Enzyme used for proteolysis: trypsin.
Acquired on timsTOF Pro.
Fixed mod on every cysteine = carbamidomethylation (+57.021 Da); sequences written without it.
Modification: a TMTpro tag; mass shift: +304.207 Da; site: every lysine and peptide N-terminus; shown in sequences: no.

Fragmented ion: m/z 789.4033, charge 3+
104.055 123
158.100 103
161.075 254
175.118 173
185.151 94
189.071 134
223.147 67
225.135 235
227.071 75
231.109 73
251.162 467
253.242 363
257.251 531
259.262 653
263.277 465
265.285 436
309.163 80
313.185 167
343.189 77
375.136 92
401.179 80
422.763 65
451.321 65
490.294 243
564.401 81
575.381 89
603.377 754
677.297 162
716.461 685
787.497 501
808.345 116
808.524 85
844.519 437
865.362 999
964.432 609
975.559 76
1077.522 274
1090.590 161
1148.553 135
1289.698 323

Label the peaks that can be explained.
y1 (175.118); y5 (677.297); y6 (808.345); y7 (865.362); y8 (964.432); y9 (1077.522); y10 (1148.553); b2 (490.294); b3 (603.377); b4 (716.461); b5 (787.497); b6 (844.519); b7 (975.559); b8 (1090.590); y3-NH3 (401.179); a3 (575.381); internal QAL (313.185)

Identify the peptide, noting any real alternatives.
GQLIAGMDQALVGMCVNER
P(correct): 0.99

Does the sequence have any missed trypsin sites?
None present.

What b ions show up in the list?
b2, b3, b4, b5, b6, b7 and b8.